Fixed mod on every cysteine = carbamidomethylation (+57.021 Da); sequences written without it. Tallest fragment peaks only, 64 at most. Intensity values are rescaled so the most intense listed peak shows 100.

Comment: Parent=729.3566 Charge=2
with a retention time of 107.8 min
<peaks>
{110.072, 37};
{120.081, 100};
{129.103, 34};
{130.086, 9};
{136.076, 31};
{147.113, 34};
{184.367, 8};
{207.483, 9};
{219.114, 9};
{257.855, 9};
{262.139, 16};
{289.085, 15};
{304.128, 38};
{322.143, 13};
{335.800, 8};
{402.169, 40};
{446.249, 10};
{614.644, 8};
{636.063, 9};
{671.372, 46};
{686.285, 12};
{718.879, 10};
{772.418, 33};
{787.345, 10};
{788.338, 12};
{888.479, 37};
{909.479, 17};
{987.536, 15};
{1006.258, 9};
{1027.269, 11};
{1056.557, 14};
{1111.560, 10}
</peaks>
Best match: (+42.01)-MDLFHTPAGALDK [0.99]
Modifications: acetylation on the N-terminus; Calculated mass: 1456.7021 Da; Mass error: -2.3 ppm; Matched intensity: 60%; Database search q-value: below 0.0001; Protein's organism: Mus musculus; Precursor neutral mass: 1456.699 Da; Residues the ladder does not order: M1-D2, P7-L11
Peak identities: immonium F at 120.08 | y7 at 671.37 | b3 at 402.17 | immonium H at 110.07 | y1-H2O at 129.10 | y1 at 147.11 | y8 at 772.42 | y9 at 909.48 | y2 at 262.14 | b2 at 289.09 | y10 at 1056.56 | b6 at 787.35 | y1-NH3 at 130.09

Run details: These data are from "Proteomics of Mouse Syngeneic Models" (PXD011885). The sample originates from Mus musculus. Recorded for this sample: strain: CT26; tumor type: colorectal cancer; extract: membrane-enriched fraction. The proteins underwent trypsin digestion. The measurements used Q Exactive as the mass spectrometer and HCD for fragmentation.